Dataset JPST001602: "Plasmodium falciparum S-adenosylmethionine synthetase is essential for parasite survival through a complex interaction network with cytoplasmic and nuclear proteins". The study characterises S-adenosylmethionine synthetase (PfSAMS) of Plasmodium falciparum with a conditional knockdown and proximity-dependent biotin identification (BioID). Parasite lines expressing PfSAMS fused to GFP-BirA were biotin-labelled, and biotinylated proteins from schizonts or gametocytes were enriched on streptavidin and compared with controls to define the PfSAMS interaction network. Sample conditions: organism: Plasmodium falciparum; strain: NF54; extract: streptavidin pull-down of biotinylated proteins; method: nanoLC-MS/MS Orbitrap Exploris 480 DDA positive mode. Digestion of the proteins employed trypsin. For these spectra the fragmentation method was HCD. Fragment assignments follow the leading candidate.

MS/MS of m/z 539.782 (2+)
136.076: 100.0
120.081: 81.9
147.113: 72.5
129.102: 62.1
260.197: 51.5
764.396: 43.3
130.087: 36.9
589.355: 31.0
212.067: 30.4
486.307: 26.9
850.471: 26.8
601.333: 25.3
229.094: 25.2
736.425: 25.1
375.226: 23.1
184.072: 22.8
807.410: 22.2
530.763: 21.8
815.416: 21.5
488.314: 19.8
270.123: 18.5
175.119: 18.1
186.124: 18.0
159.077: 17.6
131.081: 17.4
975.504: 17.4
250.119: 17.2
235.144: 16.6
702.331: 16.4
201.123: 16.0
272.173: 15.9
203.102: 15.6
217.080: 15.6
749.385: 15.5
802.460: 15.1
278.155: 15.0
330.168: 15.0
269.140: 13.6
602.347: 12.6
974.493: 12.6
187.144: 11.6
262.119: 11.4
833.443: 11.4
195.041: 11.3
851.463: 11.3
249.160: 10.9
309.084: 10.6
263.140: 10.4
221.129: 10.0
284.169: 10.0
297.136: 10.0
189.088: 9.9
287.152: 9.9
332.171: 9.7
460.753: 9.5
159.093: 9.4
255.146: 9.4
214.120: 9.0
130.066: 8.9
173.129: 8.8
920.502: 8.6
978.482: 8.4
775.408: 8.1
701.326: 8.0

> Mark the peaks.
147.113: y1, 260.197: y2, 375.226: y3, 488.314: y4, 589.355: y5, 736.425: y6, 850.471: y7, 229.094: b2, 129.102: y1-18, 130.087: y1-17, 833.443: y7-17, 212.067: b2-17, 330.168: int(TLD), 120.081: imm(F)

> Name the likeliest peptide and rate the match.
NNNFTLDLK
How sure: secure, 99%

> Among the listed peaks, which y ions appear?
y1, y2, y3, y4, y5, y6 and y7.

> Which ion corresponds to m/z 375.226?
m/z 375.226 is identified as y3, representing the last 3 residues (DLK), charge 1+.

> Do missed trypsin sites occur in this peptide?
Zero.